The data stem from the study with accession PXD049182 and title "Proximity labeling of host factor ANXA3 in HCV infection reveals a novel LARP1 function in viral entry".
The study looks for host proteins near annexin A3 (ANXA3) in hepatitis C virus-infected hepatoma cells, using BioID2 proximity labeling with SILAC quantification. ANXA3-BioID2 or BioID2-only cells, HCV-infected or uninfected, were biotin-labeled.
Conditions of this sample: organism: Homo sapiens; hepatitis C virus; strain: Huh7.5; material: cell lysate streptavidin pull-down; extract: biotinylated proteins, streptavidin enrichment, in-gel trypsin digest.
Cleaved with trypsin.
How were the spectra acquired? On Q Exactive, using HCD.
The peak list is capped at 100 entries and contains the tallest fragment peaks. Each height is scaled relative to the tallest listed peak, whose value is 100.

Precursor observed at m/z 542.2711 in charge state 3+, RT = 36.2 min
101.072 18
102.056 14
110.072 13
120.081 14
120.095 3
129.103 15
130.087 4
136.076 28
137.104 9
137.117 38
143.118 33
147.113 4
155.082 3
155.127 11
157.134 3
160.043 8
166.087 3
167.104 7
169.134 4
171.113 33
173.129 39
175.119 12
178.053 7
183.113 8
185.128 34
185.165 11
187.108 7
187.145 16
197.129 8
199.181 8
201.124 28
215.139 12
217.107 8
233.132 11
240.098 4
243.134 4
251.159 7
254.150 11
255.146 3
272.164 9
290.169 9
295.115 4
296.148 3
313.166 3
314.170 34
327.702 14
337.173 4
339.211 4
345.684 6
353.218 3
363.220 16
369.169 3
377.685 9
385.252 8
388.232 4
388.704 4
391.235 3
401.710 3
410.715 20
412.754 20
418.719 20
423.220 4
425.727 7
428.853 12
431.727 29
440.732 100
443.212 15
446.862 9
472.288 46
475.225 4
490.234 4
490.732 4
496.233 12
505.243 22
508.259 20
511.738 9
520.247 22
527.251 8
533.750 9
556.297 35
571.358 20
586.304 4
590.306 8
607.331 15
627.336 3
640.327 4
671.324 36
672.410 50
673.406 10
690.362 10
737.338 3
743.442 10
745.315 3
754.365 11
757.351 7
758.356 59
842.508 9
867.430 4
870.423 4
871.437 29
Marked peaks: 185.128 y1 +R(+10), 314.170 y2 +E, 443.212 y3 +E, 556.297 y4 +L, 671.324 y5 +D, 758.356 y6 +S, 871.437 y7 +I, 251.159 b2 +NK(+8), 508.259 b4 +QE, 607.331 b5 +V, 754.365 b6 +M(ox), 377.685 b6(2+), 590.306 b5-17, 690.362 b6-64, 737.338 b6-17, 369.169 b6-17(2+), 101.072 immonium Q, 102.056 immonium E
Candidate: NK(+8)QEVM(ox)ISDLEER(+10), 0.99
Modifications: a heavy SILAC label on K2, oxidation on M6 and a heavy SILAC label on R13
Calculated monoisotopic mass: 1623.7893 Da
Share of listed intensity explained: 26%
Neutral mass: 1623.791 Da